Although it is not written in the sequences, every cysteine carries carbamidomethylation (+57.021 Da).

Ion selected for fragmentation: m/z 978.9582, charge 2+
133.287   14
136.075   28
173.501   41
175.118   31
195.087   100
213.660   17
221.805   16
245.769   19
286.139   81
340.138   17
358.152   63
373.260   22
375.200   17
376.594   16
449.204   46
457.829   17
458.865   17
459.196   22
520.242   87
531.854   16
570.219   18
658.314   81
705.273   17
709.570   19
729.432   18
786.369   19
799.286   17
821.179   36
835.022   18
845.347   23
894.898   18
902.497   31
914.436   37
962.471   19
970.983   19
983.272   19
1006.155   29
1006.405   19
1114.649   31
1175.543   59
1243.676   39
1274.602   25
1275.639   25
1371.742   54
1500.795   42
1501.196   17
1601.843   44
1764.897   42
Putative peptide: [+27.9949]-SLGYAYVNFQQPADAER
Match confidence: high
Not ruled out: none in contention
PTMs: formylation on the N-terminus
Elemental formula: C87H125N23O29
Precursor mass error: +0.3 ppm
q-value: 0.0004
Measured neutral mass: 1955.902 Da
Order taken from the database: S1-G3, N8-F9, P12-D14, A15-E16
Ion assignments: 175.118 -> y1 +R; 375.200 -> y3 +AE; 658.314 -> y6 +PAD; 786.369 -> y7 +Q; 914.436 -> y8 +Q; 1175.543 -> y10 +NF; 1274.602 -> y11 +V; 286.139 -> b3 +[+27.9949]-SLG; 449.204 -> b4 +Y; 520.242 -> b5 +A; 136.075 -> Y immonium

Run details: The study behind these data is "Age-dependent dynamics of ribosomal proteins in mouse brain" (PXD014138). Sample origin: Mus musculus. Conditions of this sample: strain: CD-1 IGS. The proteins underwent trypsin digestion. Instrument | Orbitrap Fusion.